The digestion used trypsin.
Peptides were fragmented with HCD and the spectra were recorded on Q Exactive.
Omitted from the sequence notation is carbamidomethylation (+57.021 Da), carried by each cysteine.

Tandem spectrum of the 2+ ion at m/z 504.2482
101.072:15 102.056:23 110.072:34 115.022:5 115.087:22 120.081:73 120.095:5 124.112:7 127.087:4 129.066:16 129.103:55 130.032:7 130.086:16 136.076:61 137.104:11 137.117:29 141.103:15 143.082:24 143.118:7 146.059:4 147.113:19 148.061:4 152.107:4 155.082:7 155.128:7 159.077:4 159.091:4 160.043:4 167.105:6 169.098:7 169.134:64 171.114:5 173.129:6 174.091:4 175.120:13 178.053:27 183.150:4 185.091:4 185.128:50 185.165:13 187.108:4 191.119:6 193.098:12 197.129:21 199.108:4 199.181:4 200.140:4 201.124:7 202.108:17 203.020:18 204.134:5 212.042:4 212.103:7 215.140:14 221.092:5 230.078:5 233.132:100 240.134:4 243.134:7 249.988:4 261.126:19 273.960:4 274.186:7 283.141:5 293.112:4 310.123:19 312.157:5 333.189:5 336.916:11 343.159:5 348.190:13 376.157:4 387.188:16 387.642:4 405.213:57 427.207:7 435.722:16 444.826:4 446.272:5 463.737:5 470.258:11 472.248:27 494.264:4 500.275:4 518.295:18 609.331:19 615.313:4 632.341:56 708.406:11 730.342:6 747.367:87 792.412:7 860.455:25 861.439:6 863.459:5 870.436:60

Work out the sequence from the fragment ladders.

Precursor: m/z 504.2482; charge: 2+; neutral mass: 1006.482 Da.

y ions in order from the C-terminus, measured from water plus a proton (19.018):
y1 185.128: +166.110 = R(+10.01)
y2 348.190: +163.062 = Y
y3 405.213: +57.023 = G
y4 518.295: +113.082 = L/I
y5 632.341: +114.046 = N
y6 747.367: +115.026 = D
y7 860.455: +113.088 = L/I
From the final y ion to the whole peptide (MH+): 147.03 = M(+15.99)

Reading the b ions from the N-terminus, with a proton (1.007) as the start:
b2 261.126: +260.119 = perhaps L/I + M(+15.99), or P + Y (order unknown)
b3 376.157: +115.031 = D

Peptide match M[Oxidation]LDNLGYR[Label:13C(6)15N(4)]; calc. mass 1006.478 Da. Caveat: nothing in these steps tells L from I.

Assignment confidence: very strong, 99%
Explained peaks:
m/z 185.128: y1
m/z 348.190: y2
m/z 405.213: y3
m/z 518.295: y4
m/z 632.341: y5
m/z 747.367: y6
m/z 860.455: y7
m/z 261.126: b2
m/z 376.157: b3
m/z 615.313: y5-NH3
m/z 730.342: y6-NH3
m/z 197.129: b2-CH4SO
m/z 312.157: b3-CH4SO
m/z 233.132: a2
m/z 472.248: prec-CH4SO++
m/z 343.159: int LDN
m/z 136.076: Imm-Y